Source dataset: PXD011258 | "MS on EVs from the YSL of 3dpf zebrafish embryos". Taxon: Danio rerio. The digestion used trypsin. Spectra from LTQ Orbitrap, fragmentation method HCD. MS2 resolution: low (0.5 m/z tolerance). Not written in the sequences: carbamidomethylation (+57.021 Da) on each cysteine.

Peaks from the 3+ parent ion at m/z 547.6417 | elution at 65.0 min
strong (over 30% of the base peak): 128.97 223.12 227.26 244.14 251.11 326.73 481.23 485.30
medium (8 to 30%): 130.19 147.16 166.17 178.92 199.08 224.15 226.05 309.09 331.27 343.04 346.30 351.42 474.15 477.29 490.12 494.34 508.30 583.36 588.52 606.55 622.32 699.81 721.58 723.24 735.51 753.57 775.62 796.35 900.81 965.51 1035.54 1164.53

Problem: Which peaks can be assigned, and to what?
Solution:
m/z 147.16: y1 +K
m/z 244.14: y2 +P
m/z 485.30: y5 +IGA
m/z 622.32: y6 +H
m/z 735.51: y7 +L
m/z 1035.54: y11
m/z 1164.53: y12 +E
m/z 251.11: b2 +HI
m/z 477.29: b4 +LI
m/z 699.81: b14++
m/z 226.05: y2-H2O
m/z 223.12: a2
m/z 346.30: b3-H2O or y11+++

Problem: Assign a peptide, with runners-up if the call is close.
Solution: HILIEDGGALHIGAPK
Chance of being right: 99%